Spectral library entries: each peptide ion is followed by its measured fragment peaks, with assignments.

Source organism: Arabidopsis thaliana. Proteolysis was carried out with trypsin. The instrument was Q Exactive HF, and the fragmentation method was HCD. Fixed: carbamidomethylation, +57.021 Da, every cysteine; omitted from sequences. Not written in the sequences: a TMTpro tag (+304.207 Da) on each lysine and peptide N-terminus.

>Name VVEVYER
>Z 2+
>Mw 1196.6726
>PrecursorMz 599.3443
#, mass/charge, Height %, label
1, 102.055, 12, imm E
2, 112.087, 11, imm R-NH3
3, 116.071, 9, 
4, 120.081, 12, 
5, 136.076, 44, imm Y
6, 158.092, 12, y1-NH3+
7, 175.119, 100, y1+
8, 185.092, 5, 
9, 201.123, 5, 
10, 205.097, 6, 
11, 213.087, 5, 
12, 219.318, 6, 
13, 229.118, 10, 
14, 230.170, 36, 
15, 232.176, 7, 
16, 265.118, 5, 
17, 269.124, 7, 
18, 269.149, 6, 
19, 287.134, 8, y2-NH3+
20, 288.202, 50, 
21, 293.112, 7, 
22, 304.161, 6, y2+
23, 305.214, 24, cleaved tag
24, 328.114, 11, 
25, 328.187, 8, int. VEV
26, 376.287, 8, a1+
27, 383.192, 7, 
28, 386.214, 6, 
29, 388.286, 6, 
30, 404.282, 21, b1+
31, 406.261, 10, 
32, 433.275, 5, 
33, 434.256, 31, 
34, 436.254, 8, 
35, 450.197, 10, y3-NH3+
36, 451.319, 32, 
37, 452.266, 14, 
38, 467.223, 5, y3+
39, 503.350, 13, b2+
40, 564.402, 8, 
41, 566.293, 30, y4+
42, 567.334, 14, 
43, 632.392, 36, b3+
44, 679.431, 8, 
45, 731.462, 19, b4+
46, 779.404, 8, 
47, 794.407, 9, y6+
48, 846.450, 9, 
49, 894.531, 5, b5+
50, 968.516, 8, 
51, 975.518, 5, 
52, 976.522, 9, 
53, 977.524, 10, 
54, 978.528, 12, 
55, 1023.533, 10, 
56, 1024.551, 10, 
57, 1025.536, 14, 
58, 1037.544, 16, 
59, 1038.542, 23, 
60, 1039.552, 23, 
61, 1040.552, 54, 
62, 1041.556, 62, 
63, 1042.560, 80, 
64, 1068.550, 5, 
END
Assignment confidence: 99%

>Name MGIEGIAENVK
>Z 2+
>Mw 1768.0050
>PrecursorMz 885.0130
#, mass/charge, Height %, label
1, 100.893, 8, 
2, 102.055, 6, imm E
3, 110.072, 7, 
4, 114.127, 5, 
5, 136.076, 9, 
6, 148.875, 6, 
7, 173.149, 9, 
8, 175.119, 12, 
9, 219.488, 41, 
10, 219.807, 6, 
11, 230.170, 67, 
12, 232.177, 19, 
13, 253.450, 6, 
14, 301.776, 18, 
15, 305.214, 58, cleaved tag
16, 329.192, 15, 
17, 330.105, 6, 
18, 347.178, 6, 
19, 348.254, 6, 
20, 386.214, 50, 
21, 388.287, 20, 
22, 408.258, 13, a1+
23, 420.240, 14, 
24, 436.254, 57, b1+
25, 451.319, 100, y1+
26, 468.278, 9, 
27, 484.212, 8, 
28, 493.275, 36, b2+
29, 501.241, 17, 
30, 550.387, 35, y2+
31, 556.311, 10, 
32, 557.316, 10, 
33, 578.364, 16, a3+
34, 606.359, 26, b3+
35, 634.827, 8, 
36, 664.429, 35, y3+
37, 668.568, 7, 
38, 670.397, 8, 
39, 707.408, 7, a4+
40, 735.403, 35, b4+
41, 736.397, 10, 
42, 792.422, 47, b5+
43, 793.480, 12, y4+
44, 864.509, 38, y5+
45, 877.519, 21, a6+
46, 878.510, 8, 
47, 905.506, 51, b6+
48, 976.562, 26, 
49, 1034.635, 19, 
50, 1105.608, 24, 
51, 1163.676, 7, 
52, 1219.656, 22, 
53, 1220.642, 12, 
54, 1318.725, 19, 
55, 1333.792, 15, 
56, 1539.879, 13, 
57, 1596.898, 15, 
58, 1608.909, 15, 
59, 1610.917, 19, 
60, 1612.886, 35, 
61, 1613.892, 48, 
62, 1809.246, 8, 
END
Assignment confidence: 99%

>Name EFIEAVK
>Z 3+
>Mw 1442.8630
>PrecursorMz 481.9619
#, mass/charge, Height %, label
1, 102.056, 31, imm E
2, 112.827, 1, 
3, 120.081, 17, imm F
4, 136.076, 4, 
5, 143.118, 10, int. AV-CO
6, 146.113, 2, 
7, 155.082, 3, 
8, 159.113, 3, 
9, 171.113, 2, int. AV
10, 173.092, 4, int. EA-CO
11, 175.119, 2, 
12, 183.077, 2, int. EA-H2O
13, 185.129, 2, 
14, 187.108, 2, 
15, 200.123, 3, 
16, 201.087, 4, int. EA
17, 212.103, 1, 
18, 215.103, 2, 
19, 219.410, 2, 
20, 230.171, 12, 
21, 232.177, 3, 
22, 243.134, 3, int. IE
23, 261.091, 1, 
24, 275.698, 2, y2++
25, 291.170, 2, 
26, 305.214, 12, cleaved tag
27, 327.130, 1, 
28, 376.252, 3, 
29, 388.288, 4, 
30, 406.262, 11, a1+
31, 418.299, 2, 
32, 433.252, 3, 
33, 434.257, 60, b1+
34, 434.289, 2, y1-NH3+
35, 436.258, 2, 
36, 450.317, 6, 
37, 451.320, 100, y1+
38, 451.347, 2, 
39, 508.343, 2, 
40, 519.347, 6, 
41, 522.357, 2, 
42, 537.301, 2, 
43, 550.389, 27, y2+
44, 553.331, 18, a2+
45, 563.313, 2, b2-H2O+
46, 564.405, 1, 
47, 580.323, 5, 
48, 581.326, 96, b2+
49, 590.383, 7, 
50, 621.426, 15, y3+
51, 635.332, 7, 
52, 643.829, 2, 
53, 659.404, 6, 
54, 666.415, 10, a3+
55, 677.416, 5, 
56, 693.406, 2, 
57, 694.410, 38, b3+
58, 732.459, 3, y4-H2O+
59, 748.406, 3, 
60, 750.469, 5, y4+
61, 795.457, 4, a4+
62, 822.449, 2, 
63, 823.452, 27, b4+
64, 894.490, 6, b5+
END
Assignment confidence: 99%

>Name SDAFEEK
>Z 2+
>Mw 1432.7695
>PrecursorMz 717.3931
#, mass/charge, Height %, label
1, 120.081, 14, imm F
2, 136.075, 12, 
3, 141.102, 12, 
4, 169.097, 9, 
5, 173.149, 14, 
6, 175.118, 21, 
7, 230.170, 100, 
8, 232.176, 20, 
9, 248.192, 8, 
10, 262.118, 10, 
11, 283.140, 19, 
12, 305.213, 61, cleaved tag
13, 380.691, 8, 
14, 388.286, 28, 
15, 392.246, 25, b1+
16, 402.212, 31, 
17, 430.205, 30, 
18, 434.255, 39, 
19, 451.319, 98, y1+
20, 465.741, 10, 
21, 501.277, 9, 
22, 505.325, 11, 
23, 507.272, 75, b2+
24, 529.273, 15, 
25, 533.324, 43, 
26, 578.309, 39, b3+
27, 580.362, 43, y2+
28, 604.358, 9, 
29, 627.411, 10, 
30, 636.397, 17, 
31, 646.408, 52, 
32, 663.321, 16, 
33, 669.415, 37, 
34, 697.379, 15, a4+
35, 708.389, 7, precursor-H2O++
36, 709.402, 33, y3+
37, 725.377, 33, b4+
38, 773.387, 7, 
39, 808.447, 26, 
40, 826.422, 8, a5+
41, 854.417, 33, b5+
42, 855.524, 10, 
43, 856.469, 18, y4+
44, 907.515, 15, 
45, 927.504, 34, y5+
46, 983.458, 31, b6+
47, 984.569, 8, 
48, 1001.479, 12, 
49, 1042.541, 7, y6+
50, 1129.580, 16, 
51, 1181.707, 8, 
52, 1182.714, 8, 
53, 1204.604, 16, 
54, 1258.636, 8, 
55, 1259.644, 10, 
56, 1260.640, 11, 
57, 1261.641, 11, 
58, 1273.643, 13, 
59, 1274.648, 23, 
60, 1275.779, 11, 
61, 1276.630, 49, 
62, 1277.631, 61, 
63, 1278.664, 71, 
64, 1279.793, 25, 
END
Assignment confidence: 99%

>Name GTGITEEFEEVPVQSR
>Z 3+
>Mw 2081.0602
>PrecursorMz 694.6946
#, mass/charge, Height %, label
1, 101.071, 5, imm Q
2, 102.055, 45, imm E
3, 110.072, 11, 
4, 120.081, 75, imm F
5, 136.076, 17, 
6, 158.092, 5, y1-NH3+
7, 169.134, 9, int. VP-CO
8, 175.119, 21, y1+
9, 197.128, 9, int. VP
10, 201.123, 5, 
11, 203.103, 5, int. TE-CO
12, 213.087, 10, int. TE-H2O
13, 228.135, 5, int. VQ
14, 230.171, 14, 
15, 231.098, 17, int. TE
16, 231.113, 5, 
17, 241.082, 12, int. EE-H2O
18, 249.123, 12, int. EF-CO
19, 254.150, 5, 
20, 259.093, 23, int. EE
21, 262.151, 9, y2+
22, 277.118, 18, int. EF
23, 301.778, 6, 
24, 305.214, 13, cleaved tag
25, 323.225, 10, 
26, 325.187, 10, int. PVQ
27, 358.717, 15, 
28, 360.139, 8, int. TEE
29, 367.722, 6, 
30, 373.181, 5, y3-NH3+
31, 388.150, 5, int. EEF-H2O
32, 388.288, 6, 
33, 390.210, 7, y3+
34, 402.130, 8, 
35, 406.160, 6, int. EEF
36, 420.140, 10, 
37, 423.238, 13, 
38, 451.320, 32, 
39, 463.283, 7, b2+
40, 489.277, 5, y4+
41, 491.175, 5, 
42, 520.305, 35, b3+
43, 522.356, 6, 
44, 552.368, 5, 
45, 569.304, 11, y5-NH3+
46, 580.362, 7, 
47, 586.330, 100, y5+
48, 605.395, 14, a4+
49, 620.319, 7, 
50, 633.390, 51, b4+
51, 685.399, 28, y6+
52, 716.426, 17, b5-H2O+
53, 734.436, 22, b5+
54, 760.393, 6, 
55, 768.443, 8, 
56, 814.440, 26, y7+
57, 862.490, 6, 
58, 863.477, 25, b6+
59, 882.384, 6, 
60, 925.480, 6, y8-H2O+
61, 943.484, 23, y8+
62, 964.536, 5, 
63, 992.521, 40, b7+
64, 1090.551, 12, y9+
END
Assignment confidence: 99%